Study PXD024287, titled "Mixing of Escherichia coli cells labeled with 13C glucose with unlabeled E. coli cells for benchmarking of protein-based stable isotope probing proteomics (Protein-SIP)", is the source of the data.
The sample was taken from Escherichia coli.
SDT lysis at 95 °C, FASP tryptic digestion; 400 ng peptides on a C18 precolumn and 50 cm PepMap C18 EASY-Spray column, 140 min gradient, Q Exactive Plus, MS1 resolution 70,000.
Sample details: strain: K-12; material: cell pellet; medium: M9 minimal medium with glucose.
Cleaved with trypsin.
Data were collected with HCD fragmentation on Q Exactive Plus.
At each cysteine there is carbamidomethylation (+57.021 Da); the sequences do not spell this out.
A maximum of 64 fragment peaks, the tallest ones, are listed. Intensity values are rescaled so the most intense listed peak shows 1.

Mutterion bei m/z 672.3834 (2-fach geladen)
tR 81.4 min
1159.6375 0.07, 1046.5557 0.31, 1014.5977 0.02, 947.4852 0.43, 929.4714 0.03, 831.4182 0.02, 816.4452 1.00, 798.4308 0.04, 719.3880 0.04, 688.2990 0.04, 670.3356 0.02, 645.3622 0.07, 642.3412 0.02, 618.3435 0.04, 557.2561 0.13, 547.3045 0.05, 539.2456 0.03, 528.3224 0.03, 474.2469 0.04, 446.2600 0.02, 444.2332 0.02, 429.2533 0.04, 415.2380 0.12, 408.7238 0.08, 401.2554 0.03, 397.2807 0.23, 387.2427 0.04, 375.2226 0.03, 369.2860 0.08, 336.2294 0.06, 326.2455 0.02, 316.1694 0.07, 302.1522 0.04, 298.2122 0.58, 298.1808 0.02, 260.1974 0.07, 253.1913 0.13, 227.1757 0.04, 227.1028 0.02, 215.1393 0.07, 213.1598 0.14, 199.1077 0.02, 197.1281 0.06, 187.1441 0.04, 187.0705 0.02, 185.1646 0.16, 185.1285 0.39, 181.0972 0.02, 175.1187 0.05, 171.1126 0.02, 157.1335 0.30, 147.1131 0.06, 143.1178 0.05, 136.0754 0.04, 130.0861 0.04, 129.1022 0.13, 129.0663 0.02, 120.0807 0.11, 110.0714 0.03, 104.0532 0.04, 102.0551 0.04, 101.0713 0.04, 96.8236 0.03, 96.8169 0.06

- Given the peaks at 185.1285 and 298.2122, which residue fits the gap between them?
  The separation is 113.0837, consistent with leucine or isoleucine (L/I) at residue mass 113.0841.

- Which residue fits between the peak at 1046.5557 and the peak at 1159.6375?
  The interval measures 113.0818 and matches leucine or isoleucine (L/I), residue mass 113.0841.

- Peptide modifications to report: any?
  No, there is none to report.

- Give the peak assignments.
  147.11 → y1
260.20 → y2
375.22 → y3
446.26 → y4
547.30 → y5
618.34 → y6
719.39 → y7
816.45 → y8
408.72 → y8++
947.49 → y9
474.25 → y9++
1046.56 → y10
1159.64 → y11
185.13 → b2
298.21 → b3
397.28 → b4
528.32 → b5
129.10 → y1-H2O
130.09 → y1-NH3
798.43 → y8-H2O
929.47 → y9-H2O
157.13 → a2
369.29 → a4
171.11 → PT-CO internal
181.10 → PT-H2O internal
185.16 → IV-CO internal
187.07 → AD internal
199.11 → PT internal
213.16 → IV internal
227.18 → LI internal
326.25 → LIV internal
557.26 → PTATAD internal
104.05 → imm(M)

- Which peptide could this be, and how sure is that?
  ALIVMPTATADIK
Posterior probability: 0.99

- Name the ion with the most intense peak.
  That's y8 at m/z 816.4452, in other words the last 8 residues (PTATADIK), charge 1+.

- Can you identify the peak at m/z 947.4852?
  The identity of the m/z 947.4852 peak is y9: the last 9 residues (MPTATADIK), charge 1+.

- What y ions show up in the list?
  y1, y2, y3, y4, y5, y6, y7, y8, y9, y10 and y11.